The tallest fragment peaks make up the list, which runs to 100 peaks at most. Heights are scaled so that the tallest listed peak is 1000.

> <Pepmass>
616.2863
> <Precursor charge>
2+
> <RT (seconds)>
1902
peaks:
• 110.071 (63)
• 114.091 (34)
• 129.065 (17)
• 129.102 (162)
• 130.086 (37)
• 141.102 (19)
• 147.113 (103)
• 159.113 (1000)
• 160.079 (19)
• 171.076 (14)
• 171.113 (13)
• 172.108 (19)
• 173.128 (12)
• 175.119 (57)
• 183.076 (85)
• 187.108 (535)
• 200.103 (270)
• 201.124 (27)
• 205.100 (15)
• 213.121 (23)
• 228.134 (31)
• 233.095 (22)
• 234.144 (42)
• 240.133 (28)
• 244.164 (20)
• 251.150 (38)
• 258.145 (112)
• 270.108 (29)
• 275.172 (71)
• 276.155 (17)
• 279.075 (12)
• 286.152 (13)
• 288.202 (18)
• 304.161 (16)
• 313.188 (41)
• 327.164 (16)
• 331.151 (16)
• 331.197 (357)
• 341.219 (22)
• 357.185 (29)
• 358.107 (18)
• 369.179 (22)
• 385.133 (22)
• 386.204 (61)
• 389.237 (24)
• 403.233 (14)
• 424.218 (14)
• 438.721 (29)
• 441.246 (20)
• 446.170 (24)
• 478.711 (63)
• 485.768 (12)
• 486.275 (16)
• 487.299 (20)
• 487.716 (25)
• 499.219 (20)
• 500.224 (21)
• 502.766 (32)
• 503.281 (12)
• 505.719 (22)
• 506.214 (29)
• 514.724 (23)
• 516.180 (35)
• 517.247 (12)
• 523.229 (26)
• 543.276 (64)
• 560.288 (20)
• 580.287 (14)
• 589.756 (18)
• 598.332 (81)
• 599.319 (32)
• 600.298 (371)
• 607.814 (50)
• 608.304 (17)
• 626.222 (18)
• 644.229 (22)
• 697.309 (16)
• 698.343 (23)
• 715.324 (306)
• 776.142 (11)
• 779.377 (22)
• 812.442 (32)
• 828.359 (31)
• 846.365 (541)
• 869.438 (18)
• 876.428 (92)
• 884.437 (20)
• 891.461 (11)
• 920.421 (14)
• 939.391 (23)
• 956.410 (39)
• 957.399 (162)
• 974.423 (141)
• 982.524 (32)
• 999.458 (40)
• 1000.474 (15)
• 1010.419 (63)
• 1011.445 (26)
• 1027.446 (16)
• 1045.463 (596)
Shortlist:
1) SVAQMDGPDPSK (0.99)
Mods: none; Chemical formula: C50H82N14O20S; Bonds covered: 9 of 11; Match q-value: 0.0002; Stretches of unproven order: S1-V2, P8-D9
Ions assigned: 129.102 y1-H2O | 130.086 y1-NH3 | 147.113 y1 | 159.113 a2 | 171.113 int. VA | 172.108 int. AQ-CO | 187.108 b2 | 200.103 int. AQ | 234.144 y2 | 240.133 b3-H2O | 258.145 b3 | 270.108 int. DGP | 313.188 y3-H2O | 331.197 y3 | 369.179 b4-NH3 | 385.133 int. DGPD | 386.204 b4 | 446.170 int. AQMD | 478.711 y9-H2O²⁺ | 487.716 y9²⁺ | 514.724 y10-NH3²⁺ | 517.247 b5 | 523.229 y10²⁺ | 543.276 y5 | 600.298 y6 | 697.309 y7-H2O | 715.324 y7 | 828.359 y8-H2O | 846.365 y8 | 956.410 y9-H2O | 957.399 y9-NH3 | 974.423 y9 | 1027.446 y10-H2O | 1045.463 y10

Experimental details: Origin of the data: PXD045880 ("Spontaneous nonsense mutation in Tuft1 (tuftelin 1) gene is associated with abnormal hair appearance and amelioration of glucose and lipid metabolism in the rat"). The origin of the sample is Rattus norvegicus. Recorded for this sample: strain: BXH6 recombinant inbred; material: liver; genotype: wild type. Proteolysis was carried out with trypsin. The instrument in this experiment was Orbitrap Exploris 480; ions were fragmented by HCD.